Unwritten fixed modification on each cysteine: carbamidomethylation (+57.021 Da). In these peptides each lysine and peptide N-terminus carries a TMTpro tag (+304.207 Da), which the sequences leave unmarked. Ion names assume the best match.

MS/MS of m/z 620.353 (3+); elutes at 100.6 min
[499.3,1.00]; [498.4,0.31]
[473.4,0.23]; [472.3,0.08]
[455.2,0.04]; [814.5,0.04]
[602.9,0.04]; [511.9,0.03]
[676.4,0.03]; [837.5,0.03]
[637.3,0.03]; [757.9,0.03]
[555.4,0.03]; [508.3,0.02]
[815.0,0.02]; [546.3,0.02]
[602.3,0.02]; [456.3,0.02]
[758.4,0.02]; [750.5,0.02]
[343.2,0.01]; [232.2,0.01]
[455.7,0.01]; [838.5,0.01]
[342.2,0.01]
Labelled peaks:
ion	m/z
b(12)++	814.5
b(9)-H2O++	602.9
b(10)++	676.4
y(7)	837.5
y(5)	637.3
b(11)++	757.9
b(8)++	555.4
y(4)	508.3
b(8)-H2O++	546.3
y(2)	232.2
Peptide matches:
1) SFALDALSLEYLGR - probable
Formula: C79[13C]7H136N18[15N]2O25; Bond coverage: 6 of 13; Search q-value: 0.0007; Protein match: DNA polymerase I (polA, A0A291Q672); Neutral mass: 1858.037 Da; Order not shown by the fragments: S1-L7, G13-R14

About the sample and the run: Material from Streptomyces formicae was analysed. Conditions of this sample: material: whole-cell biomass; medium: SFM agar; time: 5 days growth. Digest: trypsin. MS/MS on Orbitrap Eclipse, fragmentation by CID. MS2 resolution: low (0.5 m/z tolerance).